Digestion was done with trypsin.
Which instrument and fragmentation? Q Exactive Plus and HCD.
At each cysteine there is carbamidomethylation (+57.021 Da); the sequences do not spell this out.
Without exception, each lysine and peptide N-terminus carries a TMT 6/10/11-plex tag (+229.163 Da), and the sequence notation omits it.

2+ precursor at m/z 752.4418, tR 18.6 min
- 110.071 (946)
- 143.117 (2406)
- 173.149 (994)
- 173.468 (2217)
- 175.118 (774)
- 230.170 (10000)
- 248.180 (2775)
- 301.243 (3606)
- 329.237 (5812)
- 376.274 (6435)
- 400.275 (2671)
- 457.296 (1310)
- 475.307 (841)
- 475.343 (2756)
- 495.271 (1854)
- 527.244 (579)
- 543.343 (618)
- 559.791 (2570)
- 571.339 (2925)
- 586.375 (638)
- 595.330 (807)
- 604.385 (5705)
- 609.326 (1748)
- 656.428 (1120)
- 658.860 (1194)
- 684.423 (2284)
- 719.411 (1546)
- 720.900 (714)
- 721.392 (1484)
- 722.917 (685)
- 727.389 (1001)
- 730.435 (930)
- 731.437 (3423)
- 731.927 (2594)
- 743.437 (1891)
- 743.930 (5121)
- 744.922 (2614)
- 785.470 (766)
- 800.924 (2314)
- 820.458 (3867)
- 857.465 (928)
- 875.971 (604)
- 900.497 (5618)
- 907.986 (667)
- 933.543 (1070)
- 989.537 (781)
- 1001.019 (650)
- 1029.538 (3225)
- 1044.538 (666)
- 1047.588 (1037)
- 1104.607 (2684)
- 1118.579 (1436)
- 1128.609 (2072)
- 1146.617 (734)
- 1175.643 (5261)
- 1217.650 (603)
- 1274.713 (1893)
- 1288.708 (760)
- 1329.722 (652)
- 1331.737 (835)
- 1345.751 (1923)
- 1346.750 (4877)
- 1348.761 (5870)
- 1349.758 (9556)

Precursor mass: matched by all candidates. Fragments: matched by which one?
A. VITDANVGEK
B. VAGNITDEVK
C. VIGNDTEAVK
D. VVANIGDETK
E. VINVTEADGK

B fits best. Tally of matched b and y ions: 4 for A, 18 for B, 6 for C, 5 for D and 4 for E.

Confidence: confident
Assignments: cleaved tag 230.170, a1 301.243, b1 329.237, y1 376.274, b2 400.275, b3 457.296, y2 475.343, a4 543.343, b4 571.339, y3-H2O 586.375, y3 604.385, a5 656.428, b5 684.423, y4 719.411, prec-H2O^2 743.437, prec-NH3^2 743.930, b6 785.470, y5 820.458, b7 900.497, y6 933.543, b8 1029.538, y7 1047.588, y8 1104.607, b9 1128.609, y9 1175.643